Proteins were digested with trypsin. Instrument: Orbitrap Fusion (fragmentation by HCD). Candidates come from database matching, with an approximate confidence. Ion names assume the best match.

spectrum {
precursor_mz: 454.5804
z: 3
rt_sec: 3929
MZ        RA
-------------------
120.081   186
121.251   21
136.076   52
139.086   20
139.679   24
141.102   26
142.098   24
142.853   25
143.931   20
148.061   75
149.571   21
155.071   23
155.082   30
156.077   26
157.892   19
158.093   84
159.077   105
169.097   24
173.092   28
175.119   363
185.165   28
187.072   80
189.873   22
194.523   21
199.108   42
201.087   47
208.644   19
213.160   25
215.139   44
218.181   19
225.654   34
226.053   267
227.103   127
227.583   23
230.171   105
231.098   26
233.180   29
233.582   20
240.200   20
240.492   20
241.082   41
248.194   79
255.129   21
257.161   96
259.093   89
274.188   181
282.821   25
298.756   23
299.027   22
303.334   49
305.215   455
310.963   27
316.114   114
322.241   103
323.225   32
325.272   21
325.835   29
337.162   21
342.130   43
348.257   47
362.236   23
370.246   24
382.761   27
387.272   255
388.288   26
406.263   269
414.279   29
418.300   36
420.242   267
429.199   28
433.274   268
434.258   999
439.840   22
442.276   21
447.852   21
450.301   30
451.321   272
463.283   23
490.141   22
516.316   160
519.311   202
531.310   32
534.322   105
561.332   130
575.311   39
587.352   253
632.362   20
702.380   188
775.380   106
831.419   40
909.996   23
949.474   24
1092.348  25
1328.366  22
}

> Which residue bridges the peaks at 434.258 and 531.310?
A residue mass of 97.053, that of proline (P), matches the observed gap of 97.052.

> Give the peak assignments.
| m/z | ion |
|---|---|
| 158.093 | y1-NH3 |
| 175.119 | y1 |
| 257.161 | y2-NH3 |
| 274.188 | y2 |
| 305.215 | tag ion |
| 316.114 | int EDA |
| 342.130 | int PED |
| 370.246 | y3-NH3 |
| 387.272 | y3 |
| 406.263 | a1 |
| 429.199 | int DAEL |
| 434.258 | b1 |
| 516.316 | y4 |
| 531.310 | b2 |
| 587.352 | y5 |
| 632.362 | a3 |
| 702.380 | y6 |
| 775.380 | b4 |
| 831.419 | y7 |

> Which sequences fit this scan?
[TMTpro]-EPEDAELVR, 0.99

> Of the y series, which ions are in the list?
y1, y2, y3, y4, y5, y6 and y7.

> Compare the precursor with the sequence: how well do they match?
Calculation gives m/z 454.5792, hence an error of +2.5 ppm.

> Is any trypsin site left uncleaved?
Zero.